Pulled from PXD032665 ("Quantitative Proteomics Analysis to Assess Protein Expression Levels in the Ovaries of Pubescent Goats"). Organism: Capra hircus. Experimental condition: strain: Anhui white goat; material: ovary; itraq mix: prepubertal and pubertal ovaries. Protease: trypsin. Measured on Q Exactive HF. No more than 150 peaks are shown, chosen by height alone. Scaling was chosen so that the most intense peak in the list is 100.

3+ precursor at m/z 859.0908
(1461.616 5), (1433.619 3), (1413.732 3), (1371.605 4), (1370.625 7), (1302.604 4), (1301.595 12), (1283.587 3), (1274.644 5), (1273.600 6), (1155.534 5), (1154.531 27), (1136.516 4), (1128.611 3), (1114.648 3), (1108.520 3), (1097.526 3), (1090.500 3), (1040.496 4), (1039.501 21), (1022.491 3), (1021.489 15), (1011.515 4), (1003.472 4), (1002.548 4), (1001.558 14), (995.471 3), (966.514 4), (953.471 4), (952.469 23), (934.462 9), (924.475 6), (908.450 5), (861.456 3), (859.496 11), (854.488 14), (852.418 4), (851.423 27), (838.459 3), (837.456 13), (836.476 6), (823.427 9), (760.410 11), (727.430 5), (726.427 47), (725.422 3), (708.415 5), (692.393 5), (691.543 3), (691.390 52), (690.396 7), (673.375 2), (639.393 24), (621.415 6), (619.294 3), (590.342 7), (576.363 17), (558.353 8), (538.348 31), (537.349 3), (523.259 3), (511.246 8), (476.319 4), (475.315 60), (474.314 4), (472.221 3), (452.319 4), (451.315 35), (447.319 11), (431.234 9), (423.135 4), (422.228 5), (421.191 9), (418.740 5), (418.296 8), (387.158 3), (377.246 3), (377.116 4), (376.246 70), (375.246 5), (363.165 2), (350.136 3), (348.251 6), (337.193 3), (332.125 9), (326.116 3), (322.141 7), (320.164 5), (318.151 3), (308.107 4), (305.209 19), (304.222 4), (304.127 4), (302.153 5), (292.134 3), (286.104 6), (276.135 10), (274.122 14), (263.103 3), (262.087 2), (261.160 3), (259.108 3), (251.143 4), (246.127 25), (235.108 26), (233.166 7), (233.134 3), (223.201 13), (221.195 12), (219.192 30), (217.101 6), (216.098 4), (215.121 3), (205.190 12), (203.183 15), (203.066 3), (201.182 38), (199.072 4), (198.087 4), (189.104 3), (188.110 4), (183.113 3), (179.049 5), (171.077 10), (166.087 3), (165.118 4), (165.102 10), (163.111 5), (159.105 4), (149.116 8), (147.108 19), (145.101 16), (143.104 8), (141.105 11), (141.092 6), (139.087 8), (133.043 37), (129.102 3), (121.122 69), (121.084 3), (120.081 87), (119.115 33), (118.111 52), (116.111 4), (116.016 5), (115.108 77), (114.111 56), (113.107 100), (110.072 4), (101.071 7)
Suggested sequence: [iTRAQ8plex]-AVTDC[Carbamidomethyl]TSN[Deamidated]FC[Carbamidomethyl]LFQSTSK[iTRAQ8plex]
Estimated confidence: 99%
Calculated mass: 2574.2555 Da
Error: -1.9 ppm
Intensity explained: 68%
Cleavages seen: 16 of 16
Stretches of unproven order: none
Labelled peaks:
451.315,y1
538.348,y2
639.393,y3
726.427,y4
854.488,y5
1001.558,y6
1114.648,y7
1274.644,y8
376.246,b1
475.315,b2
576.363,b3
691.390,b4
851.423,b5
952.469,b6
1039.501,b7
1154.531,b8
1301.595,b9
1461.616,b10
261.160,y2-NH3 2+
708.415,y4-H2O
836.476,y5-H2O
837.456,y5-NH3
418.740,y5-H2O 2+
558.353,b3-H2O
673.375,b4-H2O
934.462,b6-H2O
1021.489,b7-H2O
1136.516,b8-H2O
1283.587,b9-H2O
348.251,a1
447.319,a2
823.427,a5
924.475,a6
1273.600,a9
1433.619,a10
198.087,int QS-H2O
203.066,int SN[Deamidated]
216.098,int QS
235.108,int N[Deamidated]F-CO
246.127,int C[Carbamidomethyl]L-CO
263.103,int N[Deamidated]F
274.122,int C[Carbamidomethyl]L
276.135,int FQ
308.107,int FC[Carbamidomethyl]
332.125,int SN[Deamidated]F-H2O
350.136,int SN[Deamidated]F
363.165,int FQS
421.191,int FC[Carbamidomethyl]L
101.071,imm. Q
133.043,imm. C(cam)
305.209,whole tag
113.107,tag reporter
114.111,tag reporter
115.108,tag reporter
116.111,tag reporter
118.111,tag reporter
119.115,tag reporter
121.122,tag reporter
377.246,b1 isotope
452.319,y1 isotope
476.319,b2 isotope
692.393,b4 isotope
727.430,y4 isotope
838.459,y5-NH3 isotope
852.418,b5 isotope
953.471,b6 isotope
1022.491,b7-H2O isotope
1040.496,b7 isotope
1155.534,b8 isotope
1302.604,b9 isotope